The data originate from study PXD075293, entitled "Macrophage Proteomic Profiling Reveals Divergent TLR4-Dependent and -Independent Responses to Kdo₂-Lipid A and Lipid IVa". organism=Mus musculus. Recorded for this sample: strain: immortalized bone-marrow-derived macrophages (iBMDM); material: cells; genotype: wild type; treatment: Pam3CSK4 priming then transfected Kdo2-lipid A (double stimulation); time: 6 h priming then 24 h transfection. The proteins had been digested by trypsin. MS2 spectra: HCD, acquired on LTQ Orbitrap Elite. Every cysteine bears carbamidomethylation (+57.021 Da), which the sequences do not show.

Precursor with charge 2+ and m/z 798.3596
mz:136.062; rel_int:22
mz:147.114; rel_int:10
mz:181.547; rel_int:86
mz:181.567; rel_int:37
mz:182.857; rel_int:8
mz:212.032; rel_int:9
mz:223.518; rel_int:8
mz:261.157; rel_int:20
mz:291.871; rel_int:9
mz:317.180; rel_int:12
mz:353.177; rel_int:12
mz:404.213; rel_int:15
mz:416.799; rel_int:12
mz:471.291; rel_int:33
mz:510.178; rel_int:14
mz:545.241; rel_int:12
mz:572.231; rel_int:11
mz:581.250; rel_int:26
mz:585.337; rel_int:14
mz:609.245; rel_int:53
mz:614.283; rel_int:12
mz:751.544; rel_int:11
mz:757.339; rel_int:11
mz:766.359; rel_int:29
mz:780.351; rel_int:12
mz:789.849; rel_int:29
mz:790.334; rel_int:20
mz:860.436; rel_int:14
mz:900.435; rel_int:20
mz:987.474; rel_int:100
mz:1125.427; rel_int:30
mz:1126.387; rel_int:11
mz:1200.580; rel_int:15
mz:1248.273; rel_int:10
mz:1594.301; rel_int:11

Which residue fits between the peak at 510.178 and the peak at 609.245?
The residue mass of valine (V) is 99.068, which matches the gap of 99.067.

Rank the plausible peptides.
1) (pyro)-QHM(ox)NVSGEENPLNK	0.99

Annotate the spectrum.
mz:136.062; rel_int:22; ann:n/a
mz:147.114; rel_int:10; ann:y1
mz:181.547; rel_int:86; ann:n/a
mz:181.567; rel_int:37; ann:n/a
mz:182.857; rel_int:8; ann:n/a
mz:212.032; rel_int:9; ann:n/a
mz:223.518; rel_int:8; ann:n/a
mz:261.157; rel_int:20; ann:y2
mz:291.871; rel_int:9; ann:n/a
mz:317.180; rel_int:12; ann:n/a
mz:353.177; rel_int:12; ann:n/a
mz:404.213; rel_int:15; ann:n/a
mz:416.799; rel_int:12; ann:n/a
mz:471.291; rel_int:33; ann:y4
mz:510.178; rel_int:14; ann:b4
mz:545.241; rel_int:12; ann:n/a
mz:572.231; rel_int:11; ann:n/a
mz:581.250; rel_int:26; ann:a5
mz:585.337; rel_int:14; ann:y5
mz:609.245; rel_int:53; ann:b5
mz:614.283; rel_int:12; ann:n/a
mz:751.544; rel_int:11; ann:n/a
mz:757.339; rel_int:11; ann:n/a
mz:766.359; rel_int:29; ann:parent-CH4SO 2+
mz:780.351; rel_int:12; ann:n/a
mz:789.849; rel_int:29; ann:parent-NH3 2+
mz:790.334; rel_int:20; ann:n/a
mz:860.436; rel_int:14; ann:n/a
mz:900.435; rel_int:20; ann:y8
mz:987.474; rel_int:100; ann:y9
mz:1125.427; rel_int:30; ann:b10
mz:1126.387; rel_int:11; ann:n/a
mz:1200.580; rel_int:15; ann:y11
mz:1248.273; rel_int:10; ann:n/a
mz:1594.301; rel_int:11; ann:n/a

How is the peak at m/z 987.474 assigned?
Assignment for m/z 987.474: y9, i.e. the last 9 residues (SGEENPLNK), charge 1+.

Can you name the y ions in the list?
y1, y2, y4, y5, y8, y9 and y11.

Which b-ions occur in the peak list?
b4, b5 and b10.